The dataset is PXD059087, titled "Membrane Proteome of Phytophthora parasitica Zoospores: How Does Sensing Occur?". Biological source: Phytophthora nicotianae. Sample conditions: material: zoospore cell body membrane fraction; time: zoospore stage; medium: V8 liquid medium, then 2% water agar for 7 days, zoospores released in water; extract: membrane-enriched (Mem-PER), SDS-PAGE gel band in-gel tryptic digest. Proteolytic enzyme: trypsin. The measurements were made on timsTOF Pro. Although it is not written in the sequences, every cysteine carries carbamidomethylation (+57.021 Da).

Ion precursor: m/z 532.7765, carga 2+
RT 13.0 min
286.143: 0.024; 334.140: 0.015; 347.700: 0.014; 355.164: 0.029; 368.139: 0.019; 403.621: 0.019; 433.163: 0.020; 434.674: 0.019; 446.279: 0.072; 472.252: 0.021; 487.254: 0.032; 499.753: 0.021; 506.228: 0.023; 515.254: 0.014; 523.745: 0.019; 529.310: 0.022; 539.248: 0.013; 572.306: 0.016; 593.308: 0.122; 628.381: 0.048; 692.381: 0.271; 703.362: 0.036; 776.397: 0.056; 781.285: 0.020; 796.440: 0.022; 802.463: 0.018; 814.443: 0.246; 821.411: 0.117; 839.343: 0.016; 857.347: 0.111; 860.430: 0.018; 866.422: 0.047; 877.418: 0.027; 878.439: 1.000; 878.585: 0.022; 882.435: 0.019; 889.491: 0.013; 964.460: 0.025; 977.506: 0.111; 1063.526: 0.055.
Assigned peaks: {"y4": 446.279, "y5 +M[Oxidation]": 593.308, "y6 +V": 692.381, "y7 +E": 821.411, "y8 +G": 878.439, "y9 +V": 977.506, "y5-CH4SO": 529.310, "y6-CH4SO": 628.381, "y8-CH4SO": 814.443, "y8-H2O": 860.430, "b4-H2O": 355.164}
Hits:
- SVGEVM[Oxidation]SIAR, probability 99%
Chemical formula: C43H77N13O16S; Calculated monoisotopic mass: 1063.5332 Da; Share of listed intensity explained: 73%; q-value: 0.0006; Observed mass: 1063.538 Da; Residues the ladder does not order: S7-R10